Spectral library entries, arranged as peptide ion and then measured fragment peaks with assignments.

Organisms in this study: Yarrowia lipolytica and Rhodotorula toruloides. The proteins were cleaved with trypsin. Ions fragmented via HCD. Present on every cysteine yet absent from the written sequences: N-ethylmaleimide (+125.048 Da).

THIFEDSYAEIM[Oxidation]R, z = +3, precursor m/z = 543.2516
110.070 = 0.10 [imm H] | 120.080 = 0.08 [imm F] | 129.101 = 0.06 | 130.086 = 0.04 | 136.064 = 0.06 | 136.075 = 1.00 [imm Y] | 141.101 = 0.13 | 145.096 = 0.14
147.112 = 0.12 | 156.076 = 0.13 | 159.091 = 0.05 | 169.096 = 0.08 | 175.118 = 0.13 [y1+] | 178.316 = 0.11 | 181.096 = 0.04 | 199.180 = 0.12
200.139 = 0.05 | 201.087 = 0.08 | 201.123 = 0.05 | 223.109 = 0.04 | 227.174 = 0.13 | 228.133 = 0.07 | 230.076 = 0.13 | 239.113 = 0.15 [b2+]
241.638 = 0.05 | 243.108 = 0.26 | 249.159 = 0.07 | 272.124 = 0.06 | 285.125 = 0.05 | 298.139 = 0.05 | 299.099 = 0.13 | 300.084 = 0.07
302.116 = 0.65 | 316.153 = 0.04 | 317.070 = 0.06 | 317.109 = 0.77 | 318.164 = 0.05 [y5++] | 322.155 = 0.07 [y2+] | 330.111 = 0.42 | 341.217 = 0.14
342.176 = 0.13 | 343.161 = 0.07 | 352.197 = 0.15 [b3+] | 369.711 = 0.27 | 371.241 = 0.08 [y3-CH4SO+] | 395.153 = 0.05 | 404.222 = 0.06 | 412.186 = 0.27
413.164 = 0.11 | 413.219 = 0.10 | 415.198 = 0.06 | 415.255 = 0.05 | 430.195 = 0.38 | 431.157 = 0.06 | 435.237 = 0.33 [y3+] | 454.746 = 0.13
455.260 = 0.25 | 474.218 = 0.11 | 483.748 = 0.07 | 492.743 = 0.05 | 497.274 = 0.05 | 498.256 = 0.07 | 499.267 = 0.05 [b4+] | 500.185 = 0.05
500.282 = 0.22 [y4-CH4SO+] | 508.241 = 0.05 | 515.281 = 0.11 | 525.260 = 0.13 | 526.245 = 0.19 | 534.261 = 0.18 | 564.280 = 0.60 [y4+] | 568.344 = 0.14
571.319 = 0.27 [y5-CH4SO+] | 589.278 = 0.05 | 590.303 = 0.06 | 628.309 = 0.08 [b5+] | 635.318 = 0.74 [y5+] | 655.377 = 0.31 | 676.328 = 0.33 | 743.335 = 0.21 [b6+]
756.424 = 0.86 | 757.858 = 0.16 | 773.398 = 0.05 | 791.403 = 0.08 | 793.465 = 0.11 | 794.467 = 0.12 | 798.381 = 0.12 [y6+] | 812.356 = 0.40 [b7-H2O+]
825.426 = 0.05 | 830.367 = 0.52 [b7+] | 916.439 = 0.09 | 917.450 = 0.28 | 939.435 = 0.07 | 975.412 = 0.14 [b8-H2O+] | 976.430 = 0.05 | 984.490 = 0.09
988.482 = 0.23 | 993.426 = 0.13 [b8+] | 1064.478 = 0.09 [b9+] | 1193.525 = 0.05
Certainty: very high, 99%